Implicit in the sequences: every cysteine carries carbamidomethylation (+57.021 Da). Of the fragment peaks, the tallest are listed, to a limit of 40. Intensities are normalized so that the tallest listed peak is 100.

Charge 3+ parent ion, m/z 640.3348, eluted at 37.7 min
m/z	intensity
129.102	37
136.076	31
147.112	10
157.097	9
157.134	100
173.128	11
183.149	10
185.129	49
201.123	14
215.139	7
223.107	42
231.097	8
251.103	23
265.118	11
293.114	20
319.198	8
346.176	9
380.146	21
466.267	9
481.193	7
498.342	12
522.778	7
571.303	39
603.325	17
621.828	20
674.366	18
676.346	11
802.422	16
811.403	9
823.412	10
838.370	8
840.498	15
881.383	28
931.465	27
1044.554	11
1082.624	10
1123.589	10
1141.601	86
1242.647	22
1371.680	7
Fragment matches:
y1 +K: 147.112
y3 +TA: 319.198
y4 +F: 466.267
y5 +H: 603.325
y6 +A: 674.366
y7 +Q: 802.422
y8 +E: 931.465
y9 +L: 1044.554
y9++: 522.778
y10 +P: 1141.601
y10++: 571.303
y11 +T: 1242.647
y11++: 621.828
y12 +E: 1371.680
y14++ +SY: 811.403
b2 +AI: 185.129
y1-H2O: 129.102
y2-NH3: 201.123
y10-H2O: 1123.589
a2: 157.134
internal SY-CO: 223.107
internal ET: 231.097
internal SY: 251.103
internal YE-CO: 265.118
internal YE: 293.114
internal SYE: 380.146
internal SYET: 481.193
internal PLEQAH: 676.346
immonium Y: 136.076
Top hit: AIISYETPLEQAHFTAK 0.99
Monoisotopic mass: 1917.9836 Da
Share of listed intensity explained: 84%
Measured neutral mass: 1917.983 Da
Order taken from the database: A1-I2, S4-Y5, T15-A16

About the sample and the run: Digestion enzyme: trypsin. Run on Q Exactive HF, fragmented with HCD.